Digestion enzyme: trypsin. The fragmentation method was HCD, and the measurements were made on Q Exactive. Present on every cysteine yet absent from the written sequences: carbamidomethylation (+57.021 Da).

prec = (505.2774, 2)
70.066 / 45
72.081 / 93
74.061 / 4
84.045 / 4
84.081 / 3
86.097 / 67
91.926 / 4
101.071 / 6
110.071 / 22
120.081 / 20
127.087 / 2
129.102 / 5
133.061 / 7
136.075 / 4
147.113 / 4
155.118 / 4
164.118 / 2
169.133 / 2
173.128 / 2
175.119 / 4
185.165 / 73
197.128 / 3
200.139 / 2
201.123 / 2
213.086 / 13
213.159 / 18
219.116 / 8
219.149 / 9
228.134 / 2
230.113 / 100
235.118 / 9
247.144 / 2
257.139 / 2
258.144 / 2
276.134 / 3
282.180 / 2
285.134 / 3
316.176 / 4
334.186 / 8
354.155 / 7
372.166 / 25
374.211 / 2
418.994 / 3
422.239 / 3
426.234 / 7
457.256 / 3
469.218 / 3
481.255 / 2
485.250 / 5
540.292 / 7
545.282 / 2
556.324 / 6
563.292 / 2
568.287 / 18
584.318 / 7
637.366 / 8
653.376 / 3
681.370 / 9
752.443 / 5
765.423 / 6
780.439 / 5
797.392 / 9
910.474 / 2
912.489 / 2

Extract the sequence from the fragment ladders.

With m/z 505.2774 and charge 2+, the precursor has a neutral mass of 1008.540 Da.

y ions read from the C-terminal end; the starting point is water plus a proton (19.018):
y1 133.061: +114.043 = N
y2 230.113: +97.052 = P
y4 426.234: +196.121 = a gap, perhaps P + V
y5 563.292: +137.058 = H
y7 797.392: +234.100 = a gap, perhaps A + Y, or F + S, or H + P
y8 910.474: +113.082 = L/I
Interval from the last y ion to the full peptide (MH+): 99.07 = V

b fragments, read from the N-terminus, starting with one proton (1.007):
b2 213.159: +212.152 = a gap, perhaps L/I + V
b? 584.318: +371.159 = an open gap
b? 681.370: +97.052 = P
b? 780.439: +99.069 = V
From the last b ion to the whole peptide (MH+, less water): 211.10 = a gap, perhaps N + P

Putting the steps together: VL{234.100}HPVPN. This is not a full sequence. L is written for L/I.

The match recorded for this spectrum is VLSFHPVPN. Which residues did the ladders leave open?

234.100 Da is SF, whose residues add up to 234.100.
Whole peptide: calculated 1008.539 Da, measured 1008.540.

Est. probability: 99%
Fragment assignments:
| m/z | ion |
|---|---|
| 133.06 | y1 |
| 230.11 | y2 |
| 426.23 | y4 |
| 563.29 | y5 |
| 797.39 | y7 |
| 910.47 | y8 |
| 213.16 | b2 |
| 584.32 | b5 |
| 681.37 | b6 |
| 780.44 | b7 |
| 213.09 | y2-NH3 |
| 282.18 | b3-H2O |
| 185.17 | a2 |
| 556.32 | a5 |
| 653.38 | a6 |
| 752.44 | a7 |
| 169.13 | PV-CO internal |
| 173.13 | LS-CO internal |
| 197.13 | PV internal |
| 201.12 | LS internal |
| 235.12 | HP internal |
| 257.14 | FH-CO internal |
| 285.13 | FH internal |
| 334.19 | HPV internal |
| 354.16 | SFH-H2O internal |
| 372.17 | SFH internal |
| 469.22 | SFHP internal |
| 481.26 | FHPV internal |
| 485.25 | LSFH internal |
| 70.07 | P immonium |
| 72.08 | V immonium |
| 86.10 | L/I immonium |
| 110.07 | H immonium |
| 120.08 | F immonium |